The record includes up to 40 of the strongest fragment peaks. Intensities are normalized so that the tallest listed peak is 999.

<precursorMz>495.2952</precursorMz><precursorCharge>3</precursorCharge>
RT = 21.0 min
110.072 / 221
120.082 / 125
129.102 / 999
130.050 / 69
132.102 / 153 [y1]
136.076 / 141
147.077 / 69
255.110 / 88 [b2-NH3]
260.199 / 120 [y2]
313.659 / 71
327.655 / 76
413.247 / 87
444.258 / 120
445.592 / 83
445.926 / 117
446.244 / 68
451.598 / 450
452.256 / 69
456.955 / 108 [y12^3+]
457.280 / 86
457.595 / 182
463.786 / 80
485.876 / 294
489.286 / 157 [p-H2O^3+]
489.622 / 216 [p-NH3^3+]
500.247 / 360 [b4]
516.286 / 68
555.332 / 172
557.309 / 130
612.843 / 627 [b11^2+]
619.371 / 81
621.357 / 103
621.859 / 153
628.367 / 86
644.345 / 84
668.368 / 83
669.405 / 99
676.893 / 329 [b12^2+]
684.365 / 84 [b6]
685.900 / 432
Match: DRIDIANARAKKL
Reliability: probable, 90%
Modified residues: none | Elemental formula: C63H114N22O19 | Monoisotopic mass: 1482.8631 Da | Precursor mass error: +0.5 ppm | Matched intensity: 31% | Backbone bonds with an ion: 5 of 12

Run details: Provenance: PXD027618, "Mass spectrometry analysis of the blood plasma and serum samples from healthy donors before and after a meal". Source organism: Homo sapiens. Sample details: material: blood serum; clinical group: healthy; extract: endogenous peptides (below 10 kDa ultrafiltrate, C18 desalted). Enzyme field: none; sample not digested. MS/MS acquired on Q Exactive HF.